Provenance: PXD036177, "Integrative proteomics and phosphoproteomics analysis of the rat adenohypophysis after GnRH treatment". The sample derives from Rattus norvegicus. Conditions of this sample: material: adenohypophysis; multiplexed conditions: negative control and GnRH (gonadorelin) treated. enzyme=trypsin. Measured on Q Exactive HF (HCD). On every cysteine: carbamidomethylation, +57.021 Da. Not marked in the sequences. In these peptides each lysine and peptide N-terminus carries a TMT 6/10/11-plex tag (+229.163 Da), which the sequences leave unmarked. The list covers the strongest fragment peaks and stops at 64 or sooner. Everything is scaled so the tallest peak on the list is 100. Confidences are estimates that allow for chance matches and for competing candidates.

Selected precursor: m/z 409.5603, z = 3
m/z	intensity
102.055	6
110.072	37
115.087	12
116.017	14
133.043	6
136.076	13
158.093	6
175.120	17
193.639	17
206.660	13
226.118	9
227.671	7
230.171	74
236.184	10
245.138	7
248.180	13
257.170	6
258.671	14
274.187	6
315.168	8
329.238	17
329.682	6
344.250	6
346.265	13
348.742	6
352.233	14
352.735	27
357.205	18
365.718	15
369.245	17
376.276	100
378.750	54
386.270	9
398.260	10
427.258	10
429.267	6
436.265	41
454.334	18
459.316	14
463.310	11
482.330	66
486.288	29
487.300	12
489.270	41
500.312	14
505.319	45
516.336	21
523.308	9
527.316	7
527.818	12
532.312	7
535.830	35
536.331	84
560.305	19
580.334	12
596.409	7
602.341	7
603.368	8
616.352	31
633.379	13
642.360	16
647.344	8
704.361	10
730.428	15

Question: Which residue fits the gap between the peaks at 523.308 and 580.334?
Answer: That is a gap of 57.026, so it matches glycine (G) (residue mass 57.021).

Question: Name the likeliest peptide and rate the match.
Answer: VCASGM(+15.99)K
Conf.: confident

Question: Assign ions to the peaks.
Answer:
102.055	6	n/a
110.072	37	n/a
115.087	12	n/a
116.017	14	n/a
133.043	6	Imm-C(cam)
136.076	13	n/a
158.093	6	n/a
175.120	17	n/a
193.639	17	n/a
206.660	13	n/a
226.118	9	n/a
227.671	7	n/a
230.171	74	tag ion
236.184	10	n/a
245.138	7	n/a
248.180	13	n/a
257.170	6	n/a
258.671	14	n/a
274.187	6	n/a
315.168	8	n/a
329.238	17	b1
329.682	6	n/a
344.250	6	n/a
346.265	13	n/a
348.742	6	n/a
352.233	14	n/a
352.735	27	n/a
357.205	18	n/a
365.718	15	n/a
369.245	17	n/a
376.276	100	y1
378.750	54	n/a
386.270	9	n/a
398.260	10	n/a
427.258	10	n/a
429.267	6	n/a
436.265	41	n/a
454.334	18	n/a
459.316	14	y2-CH4SO
463.310	11	n/a
482.330	66	n/a
486.288	29	n/a
487.300	12	n/a
489.270	41	b2
500.312	14	n/a
505.319	45	n/a
516.336	21	y3-CH4SO
523.308	9	y2
527.316	7	n/a
527.818	12	n/a
532.312	7	a3
535.830	35	n/a
536.331	84	n/a
560.305	19	b3
580.334	12	y3
596.409	7	n/a
602.341	7	n/a
603.368	8	y4-CH4SO
616.352	31	n/a
633.379	13	n/a
642.360	16	n/a
647.344	8	b4
704.361	10	b5
730.428	15	n/a

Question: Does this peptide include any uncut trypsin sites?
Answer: Missed cleavages: none.

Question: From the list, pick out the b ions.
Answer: b1, b2, b3, b4 and b5.

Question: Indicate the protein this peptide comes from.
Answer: Acetyl-CoA acetyltransferase, mitochondrial (Acat1, P17764), residues 122 to 128.